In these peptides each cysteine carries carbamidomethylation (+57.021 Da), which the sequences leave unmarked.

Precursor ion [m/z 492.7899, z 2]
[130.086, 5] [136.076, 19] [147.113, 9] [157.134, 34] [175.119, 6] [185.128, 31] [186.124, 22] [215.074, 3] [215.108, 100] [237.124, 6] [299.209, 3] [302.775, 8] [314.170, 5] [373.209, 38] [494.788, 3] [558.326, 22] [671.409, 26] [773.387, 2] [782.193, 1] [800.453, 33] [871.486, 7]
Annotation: y1-NH3 (130.086), y1 (147.113), a2 (157.134), b2 (185.128), int GK (186.124), int LGK (299.209), b3 (314.170), y3 (373.209), y5 (558.326), y6 (671.409), y7 (800.453), y8 (871.486)
Possible peptides:
  IAELGKPEK, probability 0.99
PTMs: none; Molecular formula: C44H77N11O14; Theoretical neutral mass: 983.5651 Da; Share of listed intensity explained: 61%; Cleavages seen: 6 of 8; Residues whose order the peaks leave open: G5-K6, P7-E8

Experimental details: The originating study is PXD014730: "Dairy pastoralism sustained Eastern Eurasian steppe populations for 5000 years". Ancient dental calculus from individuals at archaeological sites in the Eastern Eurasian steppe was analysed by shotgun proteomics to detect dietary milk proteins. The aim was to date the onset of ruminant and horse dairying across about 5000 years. Sample conditions: organism: Homo sapiens (ancient); material: dental calculus; extract: demineralized, SP3 protein extraction. Digestion: trypsin. The instrument was Q Exactive.